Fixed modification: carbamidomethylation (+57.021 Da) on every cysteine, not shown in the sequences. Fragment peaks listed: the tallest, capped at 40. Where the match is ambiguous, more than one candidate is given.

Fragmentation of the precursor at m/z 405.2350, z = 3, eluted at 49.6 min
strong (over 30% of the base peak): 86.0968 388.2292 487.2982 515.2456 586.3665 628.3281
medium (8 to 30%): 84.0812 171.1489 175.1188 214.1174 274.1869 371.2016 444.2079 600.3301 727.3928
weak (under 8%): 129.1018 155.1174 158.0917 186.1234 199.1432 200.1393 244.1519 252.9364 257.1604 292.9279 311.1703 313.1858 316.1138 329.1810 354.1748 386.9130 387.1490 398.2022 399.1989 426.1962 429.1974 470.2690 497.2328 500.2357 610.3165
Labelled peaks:
y1: 175.1188
y2: 274.1869
y3: 388.2292
y4: 487.2982
y4 2+: 244.1519
y5: 586.3665
b2: 200.1393
b3: 329.1810
b4: 444.2079
b5: 515.2456
b6: 628.3281
b7: 727.3928
y1-NH3: 158.0917
y2-NH3: 257.1604
y3-NH3: 371.2016
y4-NH3: 470.2690
b3-H2O: 311.1703
b4-H2O: 426.1962
b5-H2O: 497.2328
b6-H2O: 610.3165
a6: 600.3301
int(VV-CO): 171.1489
int(VN-CO): 186.1234
int(VV): 199.1432
int(VN): 214.1174
int(VVN): 313.1858
int(AED): 316.1138
int(AEDA): 387.1490
int(EDAL): 429.1974
imm K-NH3: 84.0812
imm L/I: 86.0968
Sequences that fit:
1) KAEDALVVNVR - very strong
PTMs: none
Precursor error: +0.4 ppm
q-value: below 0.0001
Species: Bacillus atrophaeus
Precursor neutral mass: 1212.683 Da

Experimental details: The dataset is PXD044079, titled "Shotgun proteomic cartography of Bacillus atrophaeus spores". Source organism: Bacillus atrophaeus ATCC 9372. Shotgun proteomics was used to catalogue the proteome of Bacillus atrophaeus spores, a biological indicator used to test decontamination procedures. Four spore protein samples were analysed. Sample conditions: strain: ATCC 9372; material: spores; extract: SDS-PAGE single band, trypsin digest. Cleaved with trypsin. Instrument: Q Exactive HF.